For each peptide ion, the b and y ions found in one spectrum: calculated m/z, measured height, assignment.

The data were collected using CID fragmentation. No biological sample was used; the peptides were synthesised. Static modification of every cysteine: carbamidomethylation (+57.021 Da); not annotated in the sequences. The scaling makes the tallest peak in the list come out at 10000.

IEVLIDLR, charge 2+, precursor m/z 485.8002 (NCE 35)
```text
857.509 (600) "y7",
796.482 (100) "b7",
728.466 (10000) "y6",
683.397 (1200) "b6",
629.398 (4199) "y5",
568.370 (900) "b5",
516.314 (3101) "y4",
455.286 (1801) "b4",
429.258 (200) "y7²⁺",
403.230 (1801) "y3",
364.737 (400) "y6²⁺",
342.202 (2300) "b3",
288.203 (2100) "y2",
243.134 (5298) "b2",
175.119 (200) "y1"
```

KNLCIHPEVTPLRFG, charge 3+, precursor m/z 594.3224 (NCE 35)
```text
1152.616 (200) "y10",
1015.557 (1700) "y9",
918.504 (500) "y8",
826.932 (10000) "y14²⁺",
789.462 (2300) "y7",
769.911 (2700) "y13²⁺",
766.403 (3999) "b6",
713.369 (1100) "y12²⁺",
690.393 (1801) "y6",
633.354 (200) "y11²⁺",
629.344 (300) "b5",
589.346 (1700) "y5",
576.812 (700) "y10²⁺",
546.287 (500) "b9²⁺",
508.282 (6201) "y9²⁺",
496.753 (900) "b8²⁺",
383.705 (300) "b6²⁺",
379.209 (100) "y3",
295.176 (100) "y5²⁺"
```

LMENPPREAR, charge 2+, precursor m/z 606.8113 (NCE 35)
```text
1038.504 (1300) "b9",
968.491 (4500) "y8",
967.467 (10000) "b8",
839.448 (900) "y7",
838.424 (500) "b7",
725.405 (1100) "y6",
682.323 (200) "b6",
628.353 (400) "y5",
585.270 (4700) "b5",
550.269 (1300) "y9²⁺",
531.300 (300) "y4",
519.755 (1100) "b9²⁺",
488.217 (800) "b4",
484.749 (1400) "y8²⁺",
420.228 (5298) "y7²⁺",
419.716 (200) "b7²⁺",
375.199 (1100) "y3",
374.174 (500) "b3",
363.206 (2600) "y6²⁺",
314.680 (200) "y5²⁺",
246.156 (5898) "y2",
245.132 (1000) "b2",
175.119 (300) "y1"
```